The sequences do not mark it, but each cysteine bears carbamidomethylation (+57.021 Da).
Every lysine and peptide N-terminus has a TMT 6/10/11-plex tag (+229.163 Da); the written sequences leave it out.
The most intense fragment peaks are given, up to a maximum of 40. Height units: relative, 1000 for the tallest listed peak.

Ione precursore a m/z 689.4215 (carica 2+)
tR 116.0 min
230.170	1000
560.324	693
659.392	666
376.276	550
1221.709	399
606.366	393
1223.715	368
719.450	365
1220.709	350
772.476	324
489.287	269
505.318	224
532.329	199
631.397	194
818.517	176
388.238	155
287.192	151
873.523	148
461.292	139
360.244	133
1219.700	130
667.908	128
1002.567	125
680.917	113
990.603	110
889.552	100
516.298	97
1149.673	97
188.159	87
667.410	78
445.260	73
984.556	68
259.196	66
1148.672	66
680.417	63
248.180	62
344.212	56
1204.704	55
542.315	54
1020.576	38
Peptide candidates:
1) GTTAVLTEK	confident
Mods: only the fixed ones
Mass error: +0.3 ppm
Matched intensity: 74%
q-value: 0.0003
Precursor neutral mass: 1376.828 Da
Peak labels: 230.170 whole tag | 560.324 b4+ | 659.392 b5+ | 376.276 y1+ | 606.366 y3+ | 719.450 y4+ | 772.476 b6+ | 489.287 b3+ | 505.318 y2+ | 532.329 a4+ | 631.397 a5+ | 818.517 y5+ | 388.238 b2+ | 287.192 b1+ | 873.523 b7+ | 461.292 a3+ | 360.244 a2+ | 1002.567 b8+ | 990.603 y7+ | 889.552 y6+ | 984.556 b8-H2O+ | 259.196 a1+ | 680.417 p-H2O++ | 542.315 b4-H2O+

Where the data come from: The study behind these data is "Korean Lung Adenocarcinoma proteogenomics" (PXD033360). Species sampled: Homo sapiens. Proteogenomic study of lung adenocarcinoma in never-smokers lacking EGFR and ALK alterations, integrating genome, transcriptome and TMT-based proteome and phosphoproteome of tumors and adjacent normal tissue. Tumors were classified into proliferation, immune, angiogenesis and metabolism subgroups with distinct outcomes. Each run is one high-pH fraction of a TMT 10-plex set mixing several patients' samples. Sample details: material: lung tissue; clinical group: never-smoker lung adenocarcinoma without EGFR or ALK alteration; extract: tryptic peptides, high-pH reversed-phase fraction, global proteome; fraction: 20. Cleaved with trypsin. Run on Q Exactive, fragmented with HCD.